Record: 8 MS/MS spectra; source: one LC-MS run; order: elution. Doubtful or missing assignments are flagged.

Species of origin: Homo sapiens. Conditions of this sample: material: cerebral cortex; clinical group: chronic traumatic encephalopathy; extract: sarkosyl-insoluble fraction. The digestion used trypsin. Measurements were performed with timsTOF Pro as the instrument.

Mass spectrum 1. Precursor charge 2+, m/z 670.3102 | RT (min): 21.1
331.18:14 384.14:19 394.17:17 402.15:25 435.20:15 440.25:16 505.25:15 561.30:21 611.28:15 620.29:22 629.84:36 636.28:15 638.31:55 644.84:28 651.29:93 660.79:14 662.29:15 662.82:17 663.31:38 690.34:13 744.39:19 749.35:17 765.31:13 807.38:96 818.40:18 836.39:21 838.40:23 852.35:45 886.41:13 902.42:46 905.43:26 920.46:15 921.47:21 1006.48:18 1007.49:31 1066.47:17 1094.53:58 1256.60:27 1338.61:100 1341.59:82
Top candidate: AC(pam)SSLGVSGGTC(pam)R
Probability: 90%
Chemical formula: C51H90N18O20S2; Precursor mass error: +2.9 ppm; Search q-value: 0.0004; Organism: Homo sapiens
Peak annotations:
y8 807.38
y6 651.29
y11 1094.53
y10 1007.49
b4-18 402.15
y9 920.46

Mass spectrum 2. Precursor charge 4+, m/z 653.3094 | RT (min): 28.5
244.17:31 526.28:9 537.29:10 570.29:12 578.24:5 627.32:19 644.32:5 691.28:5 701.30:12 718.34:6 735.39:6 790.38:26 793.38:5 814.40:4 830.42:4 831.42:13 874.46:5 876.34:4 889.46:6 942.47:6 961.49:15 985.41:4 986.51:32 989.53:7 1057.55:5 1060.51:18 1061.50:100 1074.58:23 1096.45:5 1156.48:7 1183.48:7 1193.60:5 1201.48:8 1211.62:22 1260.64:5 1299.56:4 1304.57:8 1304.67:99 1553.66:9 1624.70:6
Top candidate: C(pam)VQHYC(pam)HTSPTPGAPVYTHVDR
Probability: 90%
Chemical formula: C113H168N34O34S2; Precursor mass error: +6.9 ppm; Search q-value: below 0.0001; Organism: Homo sapiens
Peak annotations:
y8 986.51
y6 790.38
y11 1211.62
y5 627.32
b13 1553.66
y4 526.28
b9 1201.48
b9-18 1183.48
y7 889.46
b14 1624.70
b11-18(2+) 691.28
y11-18 1193.60
y9 1057.55
b8-18 1096.45
b6 876.34

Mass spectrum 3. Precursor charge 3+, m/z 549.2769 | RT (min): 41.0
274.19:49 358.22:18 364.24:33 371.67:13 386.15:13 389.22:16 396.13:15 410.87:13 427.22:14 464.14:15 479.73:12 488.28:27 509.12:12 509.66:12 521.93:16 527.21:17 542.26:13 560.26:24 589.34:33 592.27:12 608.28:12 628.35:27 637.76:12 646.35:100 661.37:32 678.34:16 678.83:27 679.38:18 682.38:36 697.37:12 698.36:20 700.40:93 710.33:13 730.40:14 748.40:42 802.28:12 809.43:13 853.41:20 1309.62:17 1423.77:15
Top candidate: LLHVSEC(pam)M(ox)GTVDVR
Probability: 99%
Chemical formula: C68H116N20O23S2; Precursor mass error: +7.6 ppm; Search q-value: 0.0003; Organism: Homo sapiens
Peak annotations:
y6 646.35
y2 274.19
y5 589.34
b3 364.24
b6-18 661.37
y4 488.28
y6-18 628.35
y10-64(2+) 560.26
b6 679.38
y3 389.22
b7(2+) 427.22
y12(2+) 710.33
y10(2+) 592.27

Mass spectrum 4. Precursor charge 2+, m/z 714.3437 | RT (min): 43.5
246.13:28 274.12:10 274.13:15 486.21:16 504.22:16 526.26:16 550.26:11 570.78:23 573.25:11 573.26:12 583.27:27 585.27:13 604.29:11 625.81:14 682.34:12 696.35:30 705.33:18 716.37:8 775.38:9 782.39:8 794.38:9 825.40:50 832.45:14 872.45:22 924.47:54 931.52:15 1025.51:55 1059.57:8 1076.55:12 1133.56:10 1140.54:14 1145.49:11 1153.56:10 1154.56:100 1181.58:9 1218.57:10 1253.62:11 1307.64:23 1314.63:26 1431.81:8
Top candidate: C(pam)VETVELGSYEK
Probability: 99%
Chemical formula: C61H98N14O23S; Precursor mass error: +5.5 ppm; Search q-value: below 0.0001; Organism: Homo sapiens
Peak annotations:
y10 1154.56
y9 1025.51
y8 924.47
y7 825.40
y6 696.35
a2 246.13
y5 583.27
precursor-18(2+) 705.33
b4-18 486.21
b4 504.22
y4 526.26
b5-18 585.27
y11 1253.62
b2 274.12

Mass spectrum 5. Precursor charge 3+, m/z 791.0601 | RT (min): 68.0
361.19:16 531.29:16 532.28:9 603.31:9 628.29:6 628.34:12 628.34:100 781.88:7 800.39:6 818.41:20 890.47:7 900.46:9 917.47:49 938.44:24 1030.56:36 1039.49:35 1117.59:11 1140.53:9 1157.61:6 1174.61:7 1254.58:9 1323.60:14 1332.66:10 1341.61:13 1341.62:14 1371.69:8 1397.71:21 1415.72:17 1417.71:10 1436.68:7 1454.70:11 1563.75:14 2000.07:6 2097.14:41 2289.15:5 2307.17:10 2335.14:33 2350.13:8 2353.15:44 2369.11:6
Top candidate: RAFYREAC(pam)EGSHGPIPQEPR
Probability: 60%
Peak annotations:
y9 1030.56
b11-18 1323.60
b11 1341.61
y10 1117.59
b10 1254.58
y11 1174.61
y11-17 1157.61

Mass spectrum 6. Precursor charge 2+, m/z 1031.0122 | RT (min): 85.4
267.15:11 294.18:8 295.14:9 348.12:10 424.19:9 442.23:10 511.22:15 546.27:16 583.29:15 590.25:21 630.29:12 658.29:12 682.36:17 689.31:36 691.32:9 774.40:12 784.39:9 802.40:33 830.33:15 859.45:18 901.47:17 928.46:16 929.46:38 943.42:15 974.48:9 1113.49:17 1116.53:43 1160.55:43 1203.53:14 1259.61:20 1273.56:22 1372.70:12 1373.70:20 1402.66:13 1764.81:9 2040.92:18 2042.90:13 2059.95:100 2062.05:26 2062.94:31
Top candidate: SMEIEVLVDADPVVDSSQK
Probability: 90%
Chemical formula: C87H145N21O34S; Precursor mass error: +5.6 ppm; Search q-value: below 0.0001; Organism: Homo sapiens
Peak annotations:
y11 1160.55
b6 689.31
b7 802.40
b5 590.25
y12 1259.61
y8 859.45
b8 901.47
a7 774.40
y13 1372.70
b3 348.12
b7-18 784.39
y9 974.48

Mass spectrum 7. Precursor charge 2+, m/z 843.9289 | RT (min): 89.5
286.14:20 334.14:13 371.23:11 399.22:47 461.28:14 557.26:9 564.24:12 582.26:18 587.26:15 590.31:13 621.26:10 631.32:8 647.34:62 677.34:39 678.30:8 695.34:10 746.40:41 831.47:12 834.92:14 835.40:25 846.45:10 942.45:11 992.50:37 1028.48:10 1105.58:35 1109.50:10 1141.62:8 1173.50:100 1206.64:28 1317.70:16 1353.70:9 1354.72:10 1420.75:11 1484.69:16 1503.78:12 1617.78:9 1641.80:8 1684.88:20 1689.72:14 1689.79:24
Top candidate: GFEFTLM(ox)VVGESGLGK
Probability: 99%
Chemical formula: C76H119N17O24S; Precursor mass error: +5.8 ppm; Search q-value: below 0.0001
Peak annotations:
y7 647.34
y8 746.40
b6-18 677.34
y10 992.50
y11 1105.58
y12 1206.64
precursor-17(2+) 835.40
internal VGE 286.14
b5 582.26
precursor-18(2+) 834.92
y5 461.28
y6 590.31
b3 334.14
b5-18 564.24
b6 695.34
y13+i 1354.72
y13 1353.70

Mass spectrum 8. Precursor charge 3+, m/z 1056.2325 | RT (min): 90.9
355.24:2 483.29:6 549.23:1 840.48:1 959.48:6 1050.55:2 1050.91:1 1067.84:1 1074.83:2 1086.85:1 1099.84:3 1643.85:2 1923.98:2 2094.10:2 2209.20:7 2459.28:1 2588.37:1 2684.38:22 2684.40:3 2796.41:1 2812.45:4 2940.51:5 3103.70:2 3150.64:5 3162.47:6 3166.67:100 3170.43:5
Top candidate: LIQQPQNASM(ox)FVNRPALGILPPENFVEK
Probability: 90%
Chemical formula: C143H228N38O41S; Precursor mass error: +3.5 ppm; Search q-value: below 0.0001; Organism: Homo sapiens
Peak annotations:
precursor 3166.67
y24 2684.38
y8 959.48
b4 483.29
y26 2940.51
y25 2812.45
b3 355.24
b14 1643.85
precursor-17(3+) 1050.55
y15(2+) 840.48
y22 2459.28